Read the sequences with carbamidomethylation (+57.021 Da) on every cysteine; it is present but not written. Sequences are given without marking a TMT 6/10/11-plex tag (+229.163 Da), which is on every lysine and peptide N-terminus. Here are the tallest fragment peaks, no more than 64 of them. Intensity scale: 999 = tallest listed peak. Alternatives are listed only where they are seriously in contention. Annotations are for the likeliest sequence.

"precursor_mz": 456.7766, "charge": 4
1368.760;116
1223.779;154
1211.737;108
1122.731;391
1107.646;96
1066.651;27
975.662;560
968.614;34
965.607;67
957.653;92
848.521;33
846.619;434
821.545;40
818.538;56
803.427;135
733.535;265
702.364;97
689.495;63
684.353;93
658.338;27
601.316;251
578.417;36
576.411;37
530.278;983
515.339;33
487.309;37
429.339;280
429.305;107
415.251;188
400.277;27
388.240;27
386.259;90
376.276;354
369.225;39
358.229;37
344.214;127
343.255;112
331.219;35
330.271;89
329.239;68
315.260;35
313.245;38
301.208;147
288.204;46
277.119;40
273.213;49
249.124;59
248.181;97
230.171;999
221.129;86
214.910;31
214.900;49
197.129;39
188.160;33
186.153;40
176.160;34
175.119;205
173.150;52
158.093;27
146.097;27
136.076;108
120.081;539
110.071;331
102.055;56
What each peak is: 376.276 -> y1 | 733.535 -> y2 | 846.619 -> y3 | 975.662 -> y4 | 1122.731 -> y5 | 1223.779 -> y6 | 301.208 -> b1 | 415.251 -> b2 | 530.278 -> b3 | 601.316 -> b4 | 702.364 -> b5 | 957.653 -> y4-H2O | 684.353 -> b5-H2O | 273.213 -> a1 | 221.129 -> int TF-CO | 249.124 -> int TF | 277.119 -> int FE | 102.055 -> imm(E) | 120.081 -> imm(F) | 230.171 -> whole tag
Peptide candidates: {"ANDATFEIKK": "99%"}
Monoisotopic mass: 1823.0761 Da; Share of listed intensity explained: 65%; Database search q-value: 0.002; Measured neutral mass: 1823.077 Da; Order not fixed by the main ion series: none

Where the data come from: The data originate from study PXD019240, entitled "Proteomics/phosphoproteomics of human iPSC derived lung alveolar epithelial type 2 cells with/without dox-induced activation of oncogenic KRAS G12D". The specimen is from Homo sapiens. Experimental condition: strain: iPSC line with NKX2-1 GFP and SFTPC tdTomato reporters; material: iPSC-derived alveolar epithelial type 2 cells; genotype: doxycycline-inducible KRAS G12D in AAVS1; extract: whole proteome; tmt mix: doxycycline vs vehicle. Digest: trypsin. Analysis was carried out on Q Exactive HF-X. Multiply charged fragments may be listed at their singly charged m/z, since the data were charge-deconvoluted.